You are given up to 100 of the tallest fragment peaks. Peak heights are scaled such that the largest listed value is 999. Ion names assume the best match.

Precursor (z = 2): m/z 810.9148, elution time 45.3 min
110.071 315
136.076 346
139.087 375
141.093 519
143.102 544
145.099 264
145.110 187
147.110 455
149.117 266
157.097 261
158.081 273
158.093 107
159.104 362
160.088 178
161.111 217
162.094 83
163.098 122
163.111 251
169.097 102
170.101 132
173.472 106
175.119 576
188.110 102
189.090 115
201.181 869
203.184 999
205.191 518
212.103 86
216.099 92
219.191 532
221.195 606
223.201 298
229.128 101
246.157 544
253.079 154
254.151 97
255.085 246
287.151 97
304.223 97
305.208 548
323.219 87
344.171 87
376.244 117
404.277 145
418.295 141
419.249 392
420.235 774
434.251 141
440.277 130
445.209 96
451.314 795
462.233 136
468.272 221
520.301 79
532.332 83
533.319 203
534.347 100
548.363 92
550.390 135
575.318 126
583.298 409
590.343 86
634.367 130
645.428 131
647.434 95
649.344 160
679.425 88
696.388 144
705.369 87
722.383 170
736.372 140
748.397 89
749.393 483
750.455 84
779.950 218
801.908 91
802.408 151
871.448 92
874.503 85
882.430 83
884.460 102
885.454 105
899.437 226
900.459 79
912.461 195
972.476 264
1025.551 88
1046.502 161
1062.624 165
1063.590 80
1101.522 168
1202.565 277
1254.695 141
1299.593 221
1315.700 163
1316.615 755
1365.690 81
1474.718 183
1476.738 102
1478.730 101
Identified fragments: 175.119 (y1+) | 246.157 (y2+) | 462.233 (y4+) | 575.318 (y5+) | 722.383 (y6+) | 885.454 (y7+) | 972.476 (y8+) | 1101.522 (y9+) | 1202.565 (y10+) | 419.249 (b1+) | 520.301 (b2+) | 649.344 (b3+) | 736.372 (b4+) | 899.437 (b5+) | 1046.502 (b6+) | 158.093 (y1-NH3+) | 229.128 (y2-NH3+) | 445.209 (y4-NH3+) | 705.369 (y6-NH3+) | 882.430 (b5-NH3+) | 871.448 (a5+) | 801.908 (p-H2O++) | 802.408 (p-NH3++) | 136.076 (imm Y)
Top hit: (+304.21)-NTESYFISEAR
Reliability: 99%
Elemental formula: C64[13C]7H109N18[15N]O24; Precursor error: +3.2 ppm; Share of listed intensity explained: 20%; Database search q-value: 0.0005; Precursor neutral mass: 1619.815 Da; Order taken from the database: S8-E9

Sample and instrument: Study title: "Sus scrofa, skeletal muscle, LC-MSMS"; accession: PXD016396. The sample was taken from Sus scrofa domesticus. Conditions of this sample: run type: fraction series; strain: Duroc x Landrace x Large White crossbred; material: longissimus dorsi skeletal muscle; multiplexed diets: control (1.31% lysine), lysine deficiency (0.83% lysine), lysine rescue, pooled reference; fraction: 10. Proteolytic enzyme: trypsin. Acquisition details: instrument Orbitrap Fusion, fragmentation HCD.